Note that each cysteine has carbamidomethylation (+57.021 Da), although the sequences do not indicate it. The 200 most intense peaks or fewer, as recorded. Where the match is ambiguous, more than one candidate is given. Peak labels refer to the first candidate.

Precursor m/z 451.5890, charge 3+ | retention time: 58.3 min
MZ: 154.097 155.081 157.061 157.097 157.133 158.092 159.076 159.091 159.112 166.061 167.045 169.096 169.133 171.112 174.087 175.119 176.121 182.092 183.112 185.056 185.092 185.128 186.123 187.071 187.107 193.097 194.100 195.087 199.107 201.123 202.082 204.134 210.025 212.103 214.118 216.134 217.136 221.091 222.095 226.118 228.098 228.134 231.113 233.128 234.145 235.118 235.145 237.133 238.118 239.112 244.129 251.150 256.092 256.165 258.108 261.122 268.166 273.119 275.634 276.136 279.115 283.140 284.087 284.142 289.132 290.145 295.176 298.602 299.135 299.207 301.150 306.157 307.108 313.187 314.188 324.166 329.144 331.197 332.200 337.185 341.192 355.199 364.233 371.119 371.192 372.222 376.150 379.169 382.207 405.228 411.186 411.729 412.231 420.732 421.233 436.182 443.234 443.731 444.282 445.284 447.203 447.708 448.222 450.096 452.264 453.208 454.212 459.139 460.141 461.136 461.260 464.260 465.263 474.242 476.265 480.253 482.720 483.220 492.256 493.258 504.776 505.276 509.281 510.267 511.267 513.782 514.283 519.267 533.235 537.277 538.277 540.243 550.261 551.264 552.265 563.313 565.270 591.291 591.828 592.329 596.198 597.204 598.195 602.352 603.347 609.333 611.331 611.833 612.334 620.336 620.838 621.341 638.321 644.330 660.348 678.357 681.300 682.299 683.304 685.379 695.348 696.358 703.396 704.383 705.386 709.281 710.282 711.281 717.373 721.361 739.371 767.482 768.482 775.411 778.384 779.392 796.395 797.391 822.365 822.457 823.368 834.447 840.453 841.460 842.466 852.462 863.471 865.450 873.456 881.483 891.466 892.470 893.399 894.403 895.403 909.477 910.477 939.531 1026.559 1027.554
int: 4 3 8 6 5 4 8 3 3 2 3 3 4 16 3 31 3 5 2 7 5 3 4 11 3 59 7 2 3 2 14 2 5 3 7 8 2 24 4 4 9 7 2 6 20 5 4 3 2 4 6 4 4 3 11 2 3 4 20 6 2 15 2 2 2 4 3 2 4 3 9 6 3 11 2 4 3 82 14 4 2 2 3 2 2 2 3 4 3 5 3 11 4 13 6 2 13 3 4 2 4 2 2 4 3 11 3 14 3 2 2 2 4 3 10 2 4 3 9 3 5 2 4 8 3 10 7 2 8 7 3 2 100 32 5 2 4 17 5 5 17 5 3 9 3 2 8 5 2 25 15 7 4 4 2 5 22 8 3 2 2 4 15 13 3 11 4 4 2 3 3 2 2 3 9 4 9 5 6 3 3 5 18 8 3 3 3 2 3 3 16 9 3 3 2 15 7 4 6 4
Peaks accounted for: y(2) +SK (234.145) | y(3) +P (331.197) | y(4) +I (444.282) | y(6) +GT (602.352) | y(7) +T (703.396) | y(8) +H (840.453) | y(8)++ (420.732) | y(9) +V (939.531) | y(10) +S (1026.559) | y(10)++ (513.782) | y(11)++ +V (563.313) | y(12)++ +G (591.828) | y(13)++ +G (620.336) | b(2) +LG (171.112) | b(3) +G (228.134) | b(10) (909.477) | y(2)-H2O (216.134) | y(3)-H2O (313.187) | y(3)-H2O++ (157.097) | y(8)-H2O++ (411.729) | y(9)-H2O++ (461.260) | y(10)-H2O++ (504.776) | y(13)-H2O++ (611.331) | b(10)-H2O (891.466) | a(10) (881.483) | int GGV (214.118) | int GVS-H2O (226.118) | int GVS (244.129) | int GGVS (301.150) | int SVH-H2O (306.157) | int SVH (324.166) | y(2)-H2O iso1 (217.136) | y(3)-H2O iso1 (314.188) | y(3) iso1 (332.200) | y(8)-H2O++ iso1 (412.231) | y(8)++ iso1 (421.233) | y(4) iso1 (445.284) | y(10)-H2O++ iso1 (505.276) | y(10)++ iso1 (514.283) | y(12)++ iso1 (592.329) | y(13)-H2O++ iso1 (611.833) | y(13)-H2O++ iso2 (612.334) | y(13)++ iso1 (620.838) | y(13)++ iso2 (621.341) | y(8) iso1 (841.460) | y(8) iso2 (842.466) | b(10)-H2O iso1 (892.470) | b(10) iso1 (910.477) | y(10) iso1 (1027.554)
Call: LGGVSVHTGTIPSK
ID confidence: 99%
Mods: none; Molecular formula: C59H101N17O19; Intensity explained: 33%; Cleavages seen: 11 of 13; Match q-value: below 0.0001; Protein match: Soluble pyridine nucleotide transhydrogenase (sthA, Q5LLU3); Precursor neutral mass: 1351.745 Da

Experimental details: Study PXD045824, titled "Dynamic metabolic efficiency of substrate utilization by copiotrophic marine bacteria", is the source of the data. The study covers Alteromonas macleodii and Ruegeria pomeroyi DSS-3. Conditions of this sample: strain: DSS-3; material: cells; medium: acetate. Peptides were produced with trypsin as the protease. Instrument: Orbitrap Fusion.